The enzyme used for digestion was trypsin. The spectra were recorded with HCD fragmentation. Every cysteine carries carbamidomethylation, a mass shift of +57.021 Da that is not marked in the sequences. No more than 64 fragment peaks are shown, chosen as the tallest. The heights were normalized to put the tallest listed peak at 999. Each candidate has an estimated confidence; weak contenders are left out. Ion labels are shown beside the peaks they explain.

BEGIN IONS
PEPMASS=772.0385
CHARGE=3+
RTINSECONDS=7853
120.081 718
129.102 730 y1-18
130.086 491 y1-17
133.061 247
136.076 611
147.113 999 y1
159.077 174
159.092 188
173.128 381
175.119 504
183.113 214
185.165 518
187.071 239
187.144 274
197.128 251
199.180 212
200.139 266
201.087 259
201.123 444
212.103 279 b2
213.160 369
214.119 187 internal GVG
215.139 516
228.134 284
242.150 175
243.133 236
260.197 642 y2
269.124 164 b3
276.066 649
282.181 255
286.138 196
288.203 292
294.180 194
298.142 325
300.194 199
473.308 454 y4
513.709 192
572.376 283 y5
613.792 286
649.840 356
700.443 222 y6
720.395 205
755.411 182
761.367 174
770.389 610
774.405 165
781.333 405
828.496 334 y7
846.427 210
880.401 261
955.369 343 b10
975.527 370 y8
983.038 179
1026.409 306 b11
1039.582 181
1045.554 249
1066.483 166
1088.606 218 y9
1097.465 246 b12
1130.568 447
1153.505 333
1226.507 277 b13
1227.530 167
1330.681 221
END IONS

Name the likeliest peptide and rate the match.
NPGVGNGDDEAAELM(ox)QQVNVLK (99%)

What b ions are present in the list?
b2, b3, b10, b11, b12 and b13.

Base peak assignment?
m/z 147.113 = y1; the last residue (K), charge 1+.

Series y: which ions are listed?
y1, y2, y4, y5, y6, y7, y8 and y9.

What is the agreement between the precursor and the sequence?
The calculated m/z equals 772.0375; accordingly, the error equals +1.3 ppm.